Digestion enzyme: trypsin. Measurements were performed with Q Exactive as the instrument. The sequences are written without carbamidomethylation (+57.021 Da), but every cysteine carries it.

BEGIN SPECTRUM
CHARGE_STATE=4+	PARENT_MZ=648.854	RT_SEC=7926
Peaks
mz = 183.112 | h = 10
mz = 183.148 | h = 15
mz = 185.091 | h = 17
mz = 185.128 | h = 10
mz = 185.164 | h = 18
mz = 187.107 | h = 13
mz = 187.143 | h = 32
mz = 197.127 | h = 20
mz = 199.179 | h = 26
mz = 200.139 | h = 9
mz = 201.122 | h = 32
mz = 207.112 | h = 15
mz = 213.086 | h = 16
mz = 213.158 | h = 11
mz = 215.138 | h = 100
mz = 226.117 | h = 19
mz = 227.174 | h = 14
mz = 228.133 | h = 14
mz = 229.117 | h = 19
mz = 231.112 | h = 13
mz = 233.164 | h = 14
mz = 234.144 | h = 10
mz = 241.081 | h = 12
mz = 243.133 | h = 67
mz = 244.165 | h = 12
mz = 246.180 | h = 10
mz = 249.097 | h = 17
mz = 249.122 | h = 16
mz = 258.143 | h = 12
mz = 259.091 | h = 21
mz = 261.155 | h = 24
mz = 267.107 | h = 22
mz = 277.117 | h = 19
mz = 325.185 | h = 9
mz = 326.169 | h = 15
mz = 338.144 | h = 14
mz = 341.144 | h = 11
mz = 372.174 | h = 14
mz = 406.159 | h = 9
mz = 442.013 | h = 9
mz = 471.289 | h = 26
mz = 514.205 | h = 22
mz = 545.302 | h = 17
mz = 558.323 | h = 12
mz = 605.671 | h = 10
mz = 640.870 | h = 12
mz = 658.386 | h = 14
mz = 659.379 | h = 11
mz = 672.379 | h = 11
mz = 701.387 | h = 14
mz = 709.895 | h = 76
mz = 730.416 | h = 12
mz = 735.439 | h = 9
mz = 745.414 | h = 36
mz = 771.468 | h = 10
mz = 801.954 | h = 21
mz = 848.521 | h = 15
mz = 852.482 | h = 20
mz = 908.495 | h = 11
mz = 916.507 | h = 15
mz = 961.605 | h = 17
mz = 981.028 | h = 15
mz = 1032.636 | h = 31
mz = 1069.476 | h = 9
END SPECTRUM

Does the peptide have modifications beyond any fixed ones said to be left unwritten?
No modifications to list.

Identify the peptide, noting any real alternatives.
IEEFLEQTLAPPRYPHLSPLNK (confidence 99%)

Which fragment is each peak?
215.138 (a2); 709.895 (y12^2+); 243.133 (b2); 745.414 (y13^2+); 471.289 (y4); 261.155 (y2); 801.954 (y14^2+); 852.482 (y15^2+); 916.507 (y16^2+); 981.028 (y17^2+); 701.387 (y12-NH3^2+); 372.174 (b3); 558.323 (y5); 325.185 (PLN internal); 406.159 (EEF internal)

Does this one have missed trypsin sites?
Cleavage was missed after R13, for a total of 1.

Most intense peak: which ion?
m/z 215.138, ion a2, the first 2 residues (IE), charge 1+, minus CO.

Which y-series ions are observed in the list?
y2, y4, y5, y12, y13, y14, y15, y16 and y17.

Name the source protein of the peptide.
Chloride intracellular channel protein (clic2, A0A671WJF2), residues 128 to 149.